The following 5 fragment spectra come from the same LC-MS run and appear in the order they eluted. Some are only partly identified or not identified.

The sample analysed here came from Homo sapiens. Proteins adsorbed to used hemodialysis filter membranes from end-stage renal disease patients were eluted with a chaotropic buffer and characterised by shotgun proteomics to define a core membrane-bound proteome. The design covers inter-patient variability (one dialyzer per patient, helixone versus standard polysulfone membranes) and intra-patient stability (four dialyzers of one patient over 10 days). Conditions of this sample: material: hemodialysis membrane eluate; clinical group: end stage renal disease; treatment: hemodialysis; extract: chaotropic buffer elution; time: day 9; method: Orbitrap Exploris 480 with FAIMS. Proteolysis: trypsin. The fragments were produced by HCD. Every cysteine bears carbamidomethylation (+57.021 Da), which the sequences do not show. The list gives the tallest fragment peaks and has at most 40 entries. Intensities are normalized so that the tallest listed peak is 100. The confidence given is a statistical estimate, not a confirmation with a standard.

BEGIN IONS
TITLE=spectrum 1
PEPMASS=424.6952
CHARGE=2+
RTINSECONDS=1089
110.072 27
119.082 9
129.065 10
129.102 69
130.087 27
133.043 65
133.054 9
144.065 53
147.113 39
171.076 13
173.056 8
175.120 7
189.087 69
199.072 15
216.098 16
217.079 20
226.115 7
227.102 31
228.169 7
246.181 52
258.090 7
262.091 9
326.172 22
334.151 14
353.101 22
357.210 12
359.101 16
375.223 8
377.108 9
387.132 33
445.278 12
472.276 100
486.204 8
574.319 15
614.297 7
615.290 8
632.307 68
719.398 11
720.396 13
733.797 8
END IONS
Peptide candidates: no reliable match

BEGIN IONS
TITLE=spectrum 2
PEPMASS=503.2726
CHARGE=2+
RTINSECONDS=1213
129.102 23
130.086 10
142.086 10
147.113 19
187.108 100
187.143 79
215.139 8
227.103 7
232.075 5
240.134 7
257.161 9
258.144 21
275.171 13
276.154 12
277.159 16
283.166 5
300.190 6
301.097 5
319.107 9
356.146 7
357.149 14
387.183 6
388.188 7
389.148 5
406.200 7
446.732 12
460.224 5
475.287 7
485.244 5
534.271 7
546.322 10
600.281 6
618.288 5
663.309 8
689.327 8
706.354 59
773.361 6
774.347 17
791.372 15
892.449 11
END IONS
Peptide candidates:
* LVSCTLGQK (80%)
What each peak is: {"129.102": "y1-H2O", "130.086": "y1-NH3", "147.113": "y1", "257.161": "y2-H2O", "258.144": "y2-NH3", "275.171": "y2", "300.190": "b3", "388.188": "y7-H2O^2+", "446.732": "y8^2+", "460.224": "b4", "546.322": "y5", "689.327": "y6-NH3", "706.354": "y6", "892.449": "y8"}

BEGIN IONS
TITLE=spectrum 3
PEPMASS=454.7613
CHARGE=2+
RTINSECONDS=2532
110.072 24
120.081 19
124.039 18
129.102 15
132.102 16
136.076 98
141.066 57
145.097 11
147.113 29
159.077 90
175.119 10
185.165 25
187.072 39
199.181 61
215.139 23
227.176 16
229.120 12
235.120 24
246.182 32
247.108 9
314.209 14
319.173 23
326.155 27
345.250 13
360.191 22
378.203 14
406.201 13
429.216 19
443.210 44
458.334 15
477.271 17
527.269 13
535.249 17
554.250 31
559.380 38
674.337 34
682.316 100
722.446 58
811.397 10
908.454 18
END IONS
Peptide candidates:
* GEYTLVVK (95%)
What each peak is: {"129.102": "y1-H2O", "136.076": "Y immonium", "147.113": "y1", "159.077": "a2", "187.072": "b2", "246.182": "y2", "314.209": "internal TLV", "345.250": "y3", "360.191": "internal YTL-H2O", "378.203": "internal YTL", "458.334": "y4", "477.271": "internal YTLV", "559.380": "y5", "722.446": "y6"}

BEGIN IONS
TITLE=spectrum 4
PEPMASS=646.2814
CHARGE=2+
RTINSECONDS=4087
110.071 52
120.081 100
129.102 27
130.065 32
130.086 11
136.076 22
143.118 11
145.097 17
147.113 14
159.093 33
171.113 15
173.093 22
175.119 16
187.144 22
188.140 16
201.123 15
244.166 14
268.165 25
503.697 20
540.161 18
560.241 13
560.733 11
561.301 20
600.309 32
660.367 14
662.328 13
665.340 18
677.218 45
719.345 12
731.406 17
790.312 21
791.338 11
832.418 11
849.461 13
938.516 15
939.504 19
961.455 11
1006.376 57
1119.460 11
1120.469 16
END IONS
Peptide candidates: unknown

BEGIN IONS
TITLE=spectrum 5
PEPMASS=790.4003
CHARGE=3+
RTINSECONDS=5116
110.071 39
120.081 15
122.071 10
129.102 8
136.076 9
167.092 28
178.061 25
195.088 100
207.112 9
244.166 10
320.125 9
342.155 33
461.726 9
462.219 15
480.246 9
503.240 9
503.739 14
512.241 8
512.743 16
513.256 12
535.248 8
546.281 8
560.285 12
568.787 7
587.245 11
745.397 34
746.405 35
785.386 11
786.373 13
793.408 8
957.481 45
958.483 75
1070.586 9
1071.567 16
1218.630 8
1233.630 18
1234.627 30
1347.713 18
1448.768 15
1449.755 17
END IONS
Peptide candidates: unknown